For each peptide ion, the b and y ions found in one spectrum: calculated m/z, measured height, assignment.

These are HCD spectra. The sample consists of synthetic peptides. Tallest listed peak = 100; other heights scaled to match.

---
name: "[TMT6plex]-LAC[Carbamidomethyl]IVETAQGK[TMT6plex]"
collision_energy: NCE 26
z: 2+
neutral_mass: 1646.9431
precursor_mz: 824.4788
ms2:
  343.254: 100  # b1
  376.276: 33  # y1
  414.291: 62  # b2
  433.297: 61  # y2
  561.356: 37  # y3
  574.322: 47  # b3
  632.393: 41  # y4
  653.355: 7  # y10^2
  687.406: 92  # b4
  733.441: 60  # y5
  786.474: 59  # b5
  862.483: 68  # y6
  915.517: 57  # b6
  961.552: 71  # y7
  1016.565: 26  # b7
  1074.636: 25  # y8
  1087.602: 18  # b8
  1215.661: 27  # b9
  1234.666: 40  # y9
  1305.703: 58  # y10

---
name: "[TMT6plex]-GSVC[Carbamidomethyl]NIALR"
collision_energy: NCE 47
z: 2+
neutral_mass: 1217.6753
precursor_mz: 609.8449
ms2:
  175.119: 100  # y1
  287.192: 12  # b1
  288.203: 9  # y2
  359.240: 11  # y3
  374.224: 37  # b2
  472.324: 7  # y4
  473.292: 49  # b3
  586.367: 6  # y5
  633.323: 40  # b4
  746.398: 7  # y6
  747.366: 70  # b5
  845.466: 2  # y7
  860.450: 9  # b6
  931.487: 4  # b7
  932.498: 4  # y8

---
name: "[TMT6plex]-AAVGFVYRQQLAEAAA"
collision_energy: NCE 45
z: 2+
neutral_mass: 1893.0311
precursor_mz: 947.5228
ms2:
  161.092: 7  # y2
  301.207: 100  # b1
  372.244: 86  # b2
  432.209: 2  # y5
  471.313: 38  # b3
  528.334: 56  # b4
  547.321: 7  # b8^2
  675.403: 78  # b5
  731.922: 4  # b11^2
  774.471: 56  # b6
  937.534: 12  # b7
  957.511: 3  # y9
  1093.636: 2  # b8
  1349.753: 2  # b10
  1366.711: 2  # y12
  1423.733: 4  # y13
  1522.801: 3  # y14
  1593.838: 3  # y15

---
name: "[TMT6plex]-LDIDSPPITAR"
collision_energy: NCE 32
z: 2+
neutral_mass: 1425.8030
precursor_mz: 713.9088
ms2:
  175.119: 16  # y1
  246.156: 2  # y2
  343.254: 13  # b1
  347.204: 3  # y3
  458.281: 39  # b2
  557.341: 2  # y5
  571.365: 7  # b3
  654.393: 19  # y6
  686.392: 83  # b4
  741.425: 100  # y7
  773.424: 33  # b5
  856.452: 12  # y8
  870.477: 3  # b6
  967.530: 1  # b7
  969.536: 26  # y9
  1080.614: 8  # b8
  1084.563: 21  # y10
  1181.661: 3  # b9
  1252.699: 7  # b10

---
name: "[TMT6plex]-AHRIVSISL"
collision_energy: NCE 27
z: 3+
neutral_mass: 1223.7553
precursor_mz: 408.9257
ms2:
  110.071: 1  # immonium H
  132.102: 36  # y1
  219.134: 33  # y2
  297.687: 3  # b3^2
  354.229: 1  # b4^2
  403.764: 8  # b5^2
  438.266: 18  # b2
  447.280: 66  # b6^2
  503.822: 77  # b7^2
  547.338: 100  # b8^2
  893.552: 3  # b6

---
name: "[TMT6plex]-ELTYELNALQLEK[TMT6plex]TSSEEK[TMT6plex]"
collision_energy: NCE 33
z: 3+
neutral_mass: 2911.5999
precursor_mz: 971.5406
ms2:
  359.213: 80  # b1
  376.276: 42  # y1
  472.297: 45  # b2
  505.318: 22  # y2
  573.345: 52  # b3
  633.869: 24  # y7^2
  634.361: 18  # y3
  698.390: 10  # y8^2
  721.393: 19  # y4
  736.408: 34  # b4
  754.932: 17  # y9^2
  808.425: 31  # y5
  818.962: 11  # y10^2
  865.450: 100  # b5
  875.504: 9  # y11^2
  909.473: 43  # y6
  911.022: 10  # y12^2
  968.044: 13  # y13^2
  978.535: 39  # b6
  1002.575: 11  # b13^2
  1024.586: 11  # y14^2
  1053.098: 5  # b14^2
  1089.107: 9  # y15^2
  1092.578: 42  # b7
  1096.614: 5  # b15^2
  1163.615: 41  # b8
  1170.639: 11  # y16^2
  1204.652: 6  # b17^2
  1221.162: 10  # y17^2
  1266.731: 16  # y7
  1269.173: 7  # b18^2
  1276.699: 19  # b9
  1277.704: 14  # y18^2
  1395.773: 17  # y8
  1404.757: 12  # b10
  1508.857: 15  # y9
  1517.841: 5  # b11
  1636.916: 7  # y10
  1646.884: 9  # b12
  1750.000: 5  # y11
  1935.080: 3  # y13

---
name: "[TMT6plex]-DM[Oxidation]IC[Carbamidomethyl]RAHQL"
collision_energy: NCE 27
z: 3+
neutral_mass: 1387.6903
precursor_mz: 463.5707
ms2:
  132.102: 3  # y1
  260.160: 7  # y2
  345.197: 6  # b1
  397.219: 1  # y3
  461.228: 5  # b5^2
  492.233: 4  # b2
  496.746: 5  # b6^2
  522.758: 3  # y8^2
  565.276: 100  # b7^2
  605.317: 2  # b3
  629.305: 12  # b8^2
  784.388: 1  # y6

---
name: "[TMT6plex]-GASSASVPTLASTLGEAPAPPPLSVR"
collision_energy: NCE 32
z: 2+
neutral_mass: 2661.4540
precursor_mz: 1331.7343
ms2:
  175.119: 9  # y1
  274.187: 2  # y2
  287.192: 4  # b1
  358.229: 6  # b2
  361.219: 3  # y3
  445.261: 7  # b3
  532.293: 10  # b4
  571.356: 3  # y5
  603.330: 18  # b5
  668.409: 7  # y6
  690.362: 51  # b6
  765.462: 42  # y7
  789.430: 100  # b7
  836.499: 3  # y8
  886.483: 1  # b8
  933.552: 25  # y9
  937.523: 1  # y19^2
  987.531: 7  # b9
  1004.589: 20  # y10
  1100.615: 7  # b10
  1133.631: 3  # y11
  1171.652: 7  # b11
  1190.653: 11  # y12
  1258.684: 2  # b12
  1303.737: 4  # y13
  1359.732: 2  # b13
  1404.785: 3  # y14
  1472.816: 3  # b14
  1491.817: 7  # y15
  1562.854: 5  # y16
  1658.880: 3  # b16
  1675.938: 1  # y17
  1729.917: 3  # b17
  1874.038: 18  # y19
  1898.007: 3  # b19

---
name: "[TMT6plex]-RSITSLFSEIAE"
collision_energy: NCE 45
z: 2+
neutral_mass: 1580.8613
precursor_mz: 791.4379
ms2:
  148.060: 56  # y1
  219.098: 39  # y2
  386.271: 26  # b1
  444.279: 100  # b6^2
  473.303: 8  # b2
  517.813: 73  # b7^2
  561.329: 49  # b8^2
  586.387: 7  # b3
  625.851: 27  # b9^2
  687.435: 7  # b4
  774.467: 40  # b5
  887.551: 67  # b6
  1034.620: 13  # b7
  1121.652: 12  # b8
  1250.694: 17  # b9

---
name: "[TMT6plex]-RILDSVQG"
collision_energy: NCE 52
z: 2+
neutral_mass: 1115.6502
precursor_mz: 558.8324
ms2:
  204.098: 4  # y2
  364.237: 100  # b4^2
  386.271: 16  # b1
  407.753: 11  # b5^2
  499.355: 4  # b2
  612.439: 6  # b3
  727.466: 34  # b4
  814.498: 7  # b5

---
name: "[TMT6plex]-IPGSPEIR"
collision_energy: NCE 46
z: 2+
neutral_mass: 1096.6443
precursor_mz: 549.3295
ms2:
  175.119: 100  # y1
  288.203: 54  # y2
  343.254: 61  # b1
  497.328: 7  # b3
  514.298: 16  # y4
  584.361: 21  # b4
  601.330: 9  # y5
  658.352: 11  # y6
  755.405: 58  # y7
  810.456: 6  # b6

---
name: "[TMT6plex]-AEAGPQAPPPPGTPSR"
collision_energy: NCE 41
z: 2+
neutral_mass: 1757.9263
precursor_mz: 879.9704
ms2:
  175.119: 17  # y1
  262.151: 2  # y2
  301.207: 46  # b1
  359.204: 21  # y3
  404.719: 4  # y8^2
  430.250: 100  # b2
  453.246: 3  # y9^2
  460.251: 4  # y4
  501.287: 53  # b3
  517.273: 5  # y5
  558.308: 74  # b4
  614.326: 18  # y6
  655.361: 8  # b5
  711.378: 27  # y7
  783.420: 70  # b6
  808.431: 34  # y8
  854.457: 49  # b7
  905.484: 79  # y9
  951.510: 5  # b8
  976.521: 14  # y10
  1104.580: 2  # y11
  1201.632: 12  # y12
  1258.654: 14  # y13
  1329.691: 13  # y14
  1458.734: 5  # y15
  1584.822: 3  # b15